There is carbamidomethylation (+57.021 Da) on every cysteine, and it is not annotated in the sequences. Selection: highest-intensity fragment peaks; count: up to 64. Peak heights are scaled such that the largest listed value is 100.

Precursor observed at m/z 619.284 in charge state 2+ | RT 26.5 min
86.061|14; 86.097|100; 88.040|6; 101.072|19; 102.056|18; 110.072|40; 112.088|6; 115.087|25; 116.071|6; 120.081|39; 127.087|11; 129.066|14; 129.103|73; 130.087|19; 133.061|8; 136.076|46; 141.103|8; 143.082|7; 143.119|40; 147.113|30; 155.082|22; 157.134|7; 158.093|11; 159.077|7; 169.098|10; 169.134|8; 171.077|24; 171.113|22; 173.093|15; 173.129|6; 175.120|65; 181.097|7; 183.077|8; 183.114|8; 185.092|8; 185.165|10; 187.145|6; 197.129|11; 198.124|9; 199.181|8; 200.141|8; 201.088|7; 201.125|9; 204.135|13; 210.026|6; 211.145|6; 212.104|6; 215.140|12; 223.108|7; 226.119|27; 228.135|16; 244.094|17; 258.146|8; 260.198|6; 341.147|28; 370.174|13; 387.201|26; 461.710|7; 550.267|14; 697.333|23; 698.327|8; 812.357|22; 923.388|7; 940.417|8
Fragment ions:
mz,ion
175.120,y1 +R
387.201,y3 +PD
550.267,y4 +Y
697.333,y5 +F
812.357,y6 +D
940.417,y7 +Q
201.088,b2 +EA
158.093,y1-NH3
370.174,y3-NH3
923.388,y7-NH3
461.710,y7-H2O^2
183.077,b2-H2O
102.056,a1
173.093,a2
341.147,internal PQD
88.040,immonium D
101.072,immonium Q
112.088,immonium R-NH3
120.081,immonium F
136.076,immonium Y
First choice: EAPQDFYPDR [0.99]
Modified residues: none
Theoretical neutral mass: 1236.5411 Da
Cleavages seen: 7 of 9
Source protein: Filamin A (FLNA, A0A286XNP9)
Species: Cavia porcellus
Measured neutral mass: 1236.553 Da
Residues whose order the peaks leave open: E1-A2, P8-D9

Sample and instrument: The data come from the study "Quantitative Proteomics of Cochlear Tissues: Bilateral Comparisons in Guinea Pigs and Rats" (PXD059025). Organisms in this study: Rattus norvegicus and Cavia porcellus. Sample conditions: run type: fraction series; material: cochlea (whole tissue); health: healthy; extract: SDS-PAGE in-gel trypsin digest; fraction: gel slice 2. Proteolysis was carried out with trypsin. Instrument = Q Exactive; fragmentation = HCD.